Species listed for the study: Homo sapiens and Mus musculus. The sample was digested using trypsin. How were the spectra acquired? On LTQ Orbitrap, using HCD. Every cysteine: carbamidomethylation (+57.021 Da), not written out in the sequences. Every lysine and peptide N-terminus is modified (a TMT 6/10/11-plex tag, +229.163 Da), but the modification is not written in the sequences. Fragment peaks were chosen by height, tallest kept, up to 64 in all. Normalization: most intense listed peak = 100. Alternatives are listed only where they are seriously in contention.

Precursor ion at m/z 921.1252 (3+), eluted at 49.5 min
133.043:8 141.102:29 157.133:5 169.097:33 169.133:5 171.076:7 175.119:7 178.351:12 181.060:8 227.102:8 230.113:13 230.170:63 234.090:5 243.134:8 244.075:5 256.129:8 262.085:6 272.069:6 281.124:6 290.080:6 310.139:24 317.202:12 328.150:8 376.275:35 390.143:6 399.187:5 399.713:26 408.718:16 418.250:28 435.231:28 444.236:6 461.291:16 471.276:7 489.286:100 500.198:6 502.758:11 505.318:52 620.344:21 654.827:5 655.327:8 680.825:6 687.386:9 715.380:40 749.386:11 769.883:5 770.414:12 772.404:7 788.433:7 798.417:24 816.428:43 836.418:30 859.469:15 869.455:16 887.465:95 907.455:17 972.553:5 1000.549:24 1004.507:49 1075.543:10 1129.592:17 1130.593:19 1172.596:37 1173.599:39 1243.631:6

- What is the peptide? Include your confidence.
  - STAPETAIECTQAPAPASEDEK | very strong

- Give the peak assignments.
  489.286 is b_3+, 887.465 is b_7+, 230.170 is whole tag, 505.318 is y_2+, 1004.507 is y_7+, 816.428 is b_6+, 715.380 is b_5+, 1173.599 is y_9+ isotope, 1172.596 is y_9+, 376.275 is y_1+, 169.097 is int. AP, 836.418 is y_5+, 141.102 is int. AP-CO, 418.250 is b_2+, 798.417 is b_6-H2O+, 1000.549 is b_8+, 310.139 is int. PET-H2O, 620.344 is y_3+, 1130.593 is b_9+ isotope, 1129.592 is b_9+, 907.455 is y_6+, 869.455 is b_7-H2O+, 461.291 is a_3+, 859.469 is a_7+, 230.113 is int. TQ, 317.202 is b_1+, 749.386 is y_4+, 502.758 is y_7++, 1075.543 is y_8+, 687.386 is a_5+, 133.043 is Imm-C(cam), 328.150 is int. PET, 227.102 is int. PE, 256.129 is int. PAS, 243.134 is int. IE, 788.433 is a_6+, 471.276 is b_3-H2O+, 272.069 is int. EC-H2O, 1243.631 is y_10+, 262.085 is int. CT, 390.143 is int. CTQ, 290.080 is int. EC, 500.198 is int. PASED, 972.553 is a_8+, 244.075 is int. CT-H2O, 234.090 is int. CT-CO, 399.187 is int. TAPE